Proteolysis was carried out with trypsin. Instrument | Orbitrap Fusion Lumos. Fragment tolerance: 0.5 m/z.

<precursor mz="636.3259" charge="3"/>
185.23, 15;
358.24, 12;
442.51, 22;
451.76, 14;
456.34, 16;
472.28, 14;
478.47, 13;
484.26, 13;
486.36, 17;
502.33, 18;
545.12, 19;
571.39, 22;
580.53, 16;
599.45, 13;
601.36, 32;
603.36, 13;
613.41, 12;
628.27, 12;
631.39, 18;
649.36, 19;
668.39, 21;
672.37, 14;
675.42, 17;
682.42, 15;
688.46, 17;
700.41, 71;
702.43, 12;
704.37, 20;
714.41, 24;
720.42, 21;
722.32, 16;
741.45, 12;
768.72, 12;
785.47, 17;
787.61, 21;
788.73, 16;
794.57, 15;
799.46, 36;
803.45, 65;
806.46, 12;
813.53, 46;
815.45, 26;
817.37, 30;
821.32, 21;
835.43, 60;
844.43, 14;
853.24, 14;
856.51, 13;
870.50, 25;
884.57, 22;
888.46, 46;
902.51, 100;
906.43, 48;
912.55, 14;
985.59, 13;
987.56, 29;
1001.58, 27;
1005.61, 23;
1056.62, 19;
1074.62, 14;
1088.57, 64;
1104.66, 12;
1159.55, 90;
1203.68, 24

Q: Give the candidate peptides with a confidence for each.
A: LATSEFADAVVDKIDELA (very high, 99%)

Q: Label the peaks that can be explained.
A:
688.46: y6
803.45: y7 +D
902.51: y8 +V
451.76: y8^2
1001.58: y9 +V
502.33: b5
649.36: b6 +F
720.42: b7 +A
835.43: b8 +D
906.43: b9 +A
1005.61: b10 +V
1104.66: b11 +V
785.47: y7-H2O
484.26: b5-H2O
702.43: b7-H2O
817.37: b8-H2O
987.56: b10-H2O
601.36: b12-H2O^2
185.23: b2 or y2-H2O
853.24: b16^2 or y16-H2O^2
888.46: b9-H2O or y17-H2O^2

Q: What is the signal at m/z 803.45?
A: Peak at m/z 803.45, assigned y7: the last 7 residues (DKIDELA), charge 1+.

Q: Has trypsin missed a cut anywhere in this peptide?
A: The missed-cleavage count is 1, with no cut after K13.

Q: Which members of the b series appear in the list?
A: b5, b6, b7, b8, b9, b10 and b11.

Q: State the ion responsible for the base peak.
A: m/z 902.51 is labelled y8, which refers to the last 8 residues (VDKIDELA), charge 1+.